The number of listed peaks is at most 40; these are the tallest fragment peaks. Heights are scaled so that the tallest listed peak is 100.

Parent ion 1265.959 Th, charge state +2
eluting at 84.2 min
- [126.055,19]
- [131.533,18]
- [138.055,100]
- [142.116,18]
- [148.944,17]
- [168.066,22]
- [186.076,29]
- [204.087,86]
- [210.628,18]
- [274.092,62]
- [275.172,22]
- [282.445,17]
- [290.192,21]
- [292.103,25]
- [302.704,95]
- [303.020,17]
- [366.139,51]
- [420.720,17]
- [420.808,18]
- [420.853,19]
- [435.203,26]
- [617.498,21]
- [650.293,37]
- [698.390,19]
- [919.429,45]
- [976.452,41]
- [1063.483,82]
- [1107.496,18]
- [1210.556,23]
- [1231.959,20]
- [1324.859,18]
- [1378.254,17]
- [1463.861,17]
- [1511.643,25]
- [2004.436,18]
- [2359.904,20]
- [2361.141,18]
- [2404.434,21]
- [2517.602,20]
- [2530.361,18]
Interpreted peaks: 275.172: y3 +GAK, 435.203: y4 +C(+57.02), 650.293: y6 +NT, 919.429: y9 +PAT, 976.452: y10 +G, 1063.483: y11 +S, 1210.556: y12 +F, 1511.643: y15 +GDE
Likeliest peptide: EAC(+57.02)S(+79.97)PVS(+79.97)EGDEFSGPATNTC(+57.02)GAK
Match confidence: fairly confident, 90%
Modified residues: carbamidomethylation on C3, phosphorylation on S4, phosphorylation on S7 and carbamidomethylation on C20
Formula: C95H149N27O46P2S2
Calculated mass: 2529.9067 Da
Intensity explained: 25%
Cleavages seen: 8 of 22
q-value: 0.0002
Observed mass: 2529.903 Da

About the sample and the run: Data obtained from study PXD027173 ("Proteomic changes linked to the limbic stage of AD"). The sample material stems from Homo sapiens. The digest was prepared with trypsin. How were the spectra acquired? On Q Exactive HF, using HCD.